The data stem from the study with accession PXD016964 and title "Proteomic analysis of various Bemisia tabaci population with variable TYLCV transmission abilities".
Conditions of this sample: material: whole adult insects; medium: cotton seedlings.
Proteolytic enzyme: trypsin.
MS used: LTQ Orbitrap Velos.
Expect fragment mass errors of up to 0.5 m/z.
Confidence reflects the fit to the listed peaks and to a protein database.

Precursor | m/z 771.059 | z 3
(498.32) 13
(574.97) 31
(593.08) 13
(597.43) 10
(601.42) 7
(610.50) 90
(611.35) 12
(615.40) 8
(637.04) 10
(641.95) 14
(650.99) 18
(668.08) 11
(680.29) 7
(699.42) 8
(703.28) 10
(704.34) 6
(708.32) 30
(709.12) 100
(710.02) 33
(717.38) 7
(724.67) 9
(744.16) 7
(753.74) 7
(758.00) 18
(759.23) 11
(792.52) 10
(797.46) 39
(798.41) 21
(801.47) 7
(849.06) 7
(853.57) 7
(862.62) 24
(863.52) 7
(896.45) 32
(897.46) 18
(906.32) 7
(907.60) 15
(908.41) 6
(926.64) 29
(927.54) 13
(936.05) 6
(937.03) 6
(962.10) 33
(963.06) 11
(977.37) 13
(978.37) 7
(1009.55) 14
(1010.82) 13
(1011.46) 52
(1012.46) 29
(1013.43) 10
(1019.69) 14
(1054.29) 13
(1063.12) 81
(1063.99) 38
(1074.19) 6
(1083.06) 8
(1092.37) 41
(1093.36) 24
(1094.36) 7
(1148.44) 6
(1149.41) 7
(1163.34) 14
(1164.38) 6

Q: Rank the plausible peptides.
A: SVSDAKEFIDAHDVSIVGFFK
Certainty: 99%

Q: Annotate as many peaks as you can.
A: 709.12 (y19^3+), 610.50 (y11^2+), 1063.12 (y19^2+), 1011.46 (y9), 1092.37 (b10), 797.46 (y7), 962.10 (y17^2+), 896.45 (y8), 574.97 (y10^2+), 708.32 (b13^2+), 926.64 (y16^2+), 1012.46 (y9 iso1), 1093.36 (b10 iso1), 862.62 (y15^2+), 798.41 (y7 iso1), 897.46 (y8 iso1), 650.99 (b12^2+), 758.00 (b14^2+), 907.60 (b17^2+), 641.95 (b12-H2O^2+ or y17^3+), 1009.55 (b19^2+), 1019.69 (y18^2+), 1163.34 (b11), 498.32 (y4), 977.37 (b9), 668.08 (y12^2+), 597.43 (y5), 724.67 (y13^2+), 1083.06 (b20^2+), 717.38 (b7), 801.47 (b15^2+), 978.37 (b9 iso1), 1148.44 (y10), 1164.38 (b11 iso1), 936.05 (b18^2+)